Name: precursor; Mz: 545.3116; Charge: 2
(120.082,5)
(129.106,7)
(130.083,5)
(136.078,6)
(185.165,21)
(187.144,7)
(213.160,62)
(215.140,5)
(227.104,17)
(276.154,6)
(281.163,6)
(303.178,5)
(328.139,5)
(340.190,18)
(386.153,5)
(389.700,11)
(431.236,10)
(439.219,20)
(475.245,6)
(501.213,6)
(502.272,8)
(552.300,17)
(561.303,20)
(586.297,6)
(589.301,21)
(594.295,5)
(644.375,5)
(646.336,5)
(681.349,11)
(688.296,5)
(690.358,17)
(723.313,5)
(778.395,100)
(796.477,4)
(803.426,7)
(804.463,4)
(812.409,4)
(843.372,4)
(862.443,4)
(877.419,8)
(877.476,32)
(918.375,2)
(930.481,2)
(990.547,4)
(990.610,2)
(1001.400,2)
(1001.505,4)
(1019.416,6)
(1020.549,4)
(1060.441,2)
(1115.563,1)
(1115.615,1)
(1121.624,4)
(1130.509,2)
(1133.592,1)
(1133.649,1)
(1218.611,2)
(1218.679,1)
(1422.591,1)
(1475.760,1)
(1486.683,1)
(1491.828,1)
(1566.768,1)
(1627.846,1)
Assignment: VIVPELYEK
P(correct): 0.50
Next best: VLVPELYEK 0.50
Measured neutral mass: 1088.609 Da
What each peak is (first sequence): 778.395 [y6]; 213.160 [b2]; 877.476 [y7]; 185.165 [a2]; 439.219 [y3]; 552.300 [y4]; 227.104 [int. PE]; 681.349 [y5]; 389.700 [y6^2]; 136.078 [imm Y]; 276.154 [y2]; 990.547 [y8]

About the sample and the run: Sample organism: Cyprinus carpio. Mucus solubilized in urea/thiourea/CHAPS lysis buffer, sonicated; 1D SDS-PAGE, silver staining, in-gel trypsin digestion; nano-LC on a 25 cm PepMap C18 column, TripleTOF 5600+ with IDA library runs and SWATH quantification. Conditions of this sample: material: skin mucus; treatment: Ichthyophthirius multifiliis exposure by cohabitation; time: 9 days post-exposure; group: exposed 9 days. For digestion, trypsin was used. The peptides were measured on TripleTOF 5600.